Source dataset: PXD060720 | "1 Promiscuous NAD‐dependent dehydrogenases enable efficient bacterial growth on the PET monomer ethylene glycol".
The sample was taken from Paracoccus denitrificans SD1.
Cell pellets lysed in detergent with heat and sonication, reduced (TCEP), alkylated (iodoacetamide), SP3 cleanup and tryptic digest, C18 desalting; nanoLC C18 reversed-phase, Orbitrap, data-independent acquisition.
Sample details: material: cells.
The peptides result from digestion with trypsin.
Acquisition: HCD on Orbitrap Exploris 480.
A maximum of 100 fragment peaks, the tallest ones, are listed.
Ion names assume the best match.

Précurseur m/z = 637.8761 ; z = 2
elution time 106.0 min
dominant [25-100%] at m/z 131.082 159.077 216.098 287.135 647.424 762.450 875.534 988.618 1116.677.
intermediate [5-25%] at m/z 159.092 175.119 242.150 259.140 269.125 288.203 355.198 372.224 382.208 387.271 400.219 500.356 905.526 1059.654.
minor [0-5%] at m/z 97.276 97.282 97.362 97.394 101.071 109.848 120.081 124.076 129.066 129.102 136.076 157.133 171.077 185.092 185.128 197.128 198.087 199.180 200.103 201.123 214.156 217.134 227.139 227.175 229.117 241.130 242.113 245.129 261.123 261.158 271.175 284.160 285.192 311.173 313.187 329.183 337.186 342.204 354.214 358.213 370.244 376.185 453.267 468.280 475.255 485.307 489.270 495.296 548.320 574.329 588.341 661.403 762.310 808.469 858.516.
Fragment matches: 175.119 = y1 | 288.203 = y2 | 387.271 = y3 | 500.356 = y4 | 647.424 = y5 | 762.450 = y6 | 875.534 = y7 | 988.618 = y8 | 1059.654 = y9 | 1116.677 = y10 | 159.077 = b2 | 216.098 = b3 | 287.135 = b4 | 400.219 = b5 | 271.175 = y2-NH3 | 370.244 = y3-NH3 | 858.516 = y7-NH3 | 198.087 = b3-H2O | 269.125 = b4-H2O | 382.208 = b5-H2O | 495.296 = b6-H2O | 131.082 = a2 | 259.140 = a4 | 372.224 = a5 | 101.071 = internal AG-CO | 129.066 = internal AG | 157.133 = internal AI-CO | 185.128 = internal AI | 199.180 = internal IL-CO | 200.103 = internal AGA | 201.123 = internal LD-CO | 227.175 = internal IL | 229.117 = internal LD | 242.150 = internal GAI | 261.158 = internal FL | 313.187 = internal AGAI | 342.204 = internal ILD | 376.185 = internal LDF | 475.255 = internal DFLV | 489.270 = internal ILDF | 120.081 = imm. F
Suggested sequence: SAGAILDFLVLR
Conf.: very high
Next best: -
Mods: none; Chemical formula: C59H99N15O16; Error: -1.4 ppm; Share of listed intensity explained: 86%; Bond coverage: 10 of 11; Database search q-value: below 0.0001; Species: Paracoccus denitrificans; Residues the ladder does not order: S1-A2